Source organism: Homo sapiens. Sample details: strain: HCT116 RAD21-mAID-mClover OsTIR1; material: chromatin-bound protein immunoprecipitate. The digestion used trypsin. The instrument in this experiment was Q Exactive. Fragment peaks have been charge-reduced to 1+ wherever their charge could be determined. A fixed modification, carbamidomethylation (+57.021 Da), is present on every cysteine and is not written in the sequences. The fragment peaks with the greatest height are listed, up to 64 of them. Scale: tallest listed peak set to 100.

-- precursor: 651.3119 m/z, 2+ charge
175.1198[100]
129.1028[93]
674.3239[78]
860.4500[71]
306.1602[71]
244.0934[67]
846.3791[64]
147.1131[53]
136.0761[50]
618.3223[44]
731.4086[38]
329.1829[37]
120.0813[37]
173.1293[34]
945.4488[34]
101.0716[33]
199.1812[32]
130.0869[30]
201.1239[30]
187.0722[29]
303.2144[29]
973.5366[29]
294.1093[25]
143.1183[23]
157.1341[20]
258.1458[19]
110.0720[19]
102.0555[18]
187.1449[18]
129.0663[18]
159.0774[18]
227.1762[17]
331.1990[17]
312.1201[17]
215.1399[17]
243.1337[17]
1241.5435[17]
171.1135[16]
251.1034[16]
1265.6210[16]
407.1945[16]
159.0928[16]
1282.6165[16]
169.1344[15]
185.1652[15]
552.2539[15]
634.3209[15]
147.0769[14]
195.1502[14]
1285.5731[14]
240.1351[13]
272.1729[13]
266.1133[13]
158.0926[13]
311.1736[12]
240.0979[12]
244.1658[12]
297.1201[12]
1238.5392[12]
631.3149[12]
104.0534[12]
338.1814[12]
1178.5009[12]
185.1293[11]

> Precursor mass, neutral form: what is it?
1300.609 Da, where the mass equals 2 times (m/z − 1.00728).

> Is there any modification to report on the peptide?
No reportable modification.

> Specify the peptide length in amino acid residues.
The peptide has 13 residues.

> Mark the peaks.
175.1198 (y1), 306.1602 (y2), 846.3791 (y8), 945.4488 (y9), 187.0722 (b2), 244.0934 (b3), 158.0926 (y1-NH3), 159.0774 (a2), 102.0555 (imm(E)), 104.0534 (imm(M))

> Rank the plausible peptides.
GEGLVGDGPVDMR
Confidence: confident
Also possible: -

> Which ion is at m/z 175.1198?
The ion observed at m/z 175.1198 is y1. It represents the last residue (R), charge 1+.

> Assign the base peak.
It is y1 at m/z 175.1198: the last residue (R), charge 1+.